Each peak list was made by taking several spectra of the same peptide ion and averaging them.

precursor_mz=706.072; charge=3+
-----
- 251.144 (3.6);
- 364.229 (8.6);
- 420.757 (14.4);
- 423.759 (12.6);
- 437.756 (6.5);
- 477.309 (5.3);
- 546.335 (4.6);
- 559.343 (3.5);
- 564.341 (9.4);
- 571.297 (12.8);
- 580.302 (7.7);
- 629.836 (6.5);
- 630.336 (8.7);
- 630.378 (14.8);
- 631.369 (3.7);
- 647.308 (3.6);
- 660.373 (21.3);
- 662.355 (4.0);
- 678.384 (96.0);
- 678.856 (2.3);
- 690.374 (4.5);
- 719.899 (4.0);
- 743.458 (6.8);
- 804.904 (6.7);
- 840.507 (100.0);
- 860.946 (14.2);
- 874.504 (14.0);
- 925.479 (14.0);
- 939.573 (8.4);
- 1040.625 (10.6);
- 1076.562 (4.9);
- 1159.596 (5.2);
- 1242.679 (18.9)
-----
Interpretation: IHIISNPVN(deam)STVPIAAEVLK
Confidence: confident, 99%
Close rivals: n/a
Modifications: deamidation on N9
Chemical formula: C96H162N24O29
Calculated mass: 2115.1940 Da
Intensity explained: 84%
Stretches of unproven order: I1-H2, P7-V8, N9-S10, A16-K20
Ion assignments:
- b2, 251.144
- b3, 364.229
- y8++, 420.757
- b8++, 437.756
- b4, 477.309
- b5-H2O, 546.335
- y5, 559.343
- b5, 564.341
- b11-H2O++, 580.302
- b12-H2O++, 629.836
- b12-NH3++, 630.336
- y6, 630.378
- b6-H2O, 660.373
- b6, 678.384
- b13-NH3++, 678.856
- y14++, 719.899
- y7, 743.458
- y8, 840.507
- b8, 874.504
- y9, 939.573
- y10, 1040.625
- b10, 1076.562
- b11-H2O, 1159.596
- y12, 1242.679

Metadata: Organism of origin: Zea mays. Frag. method: CID.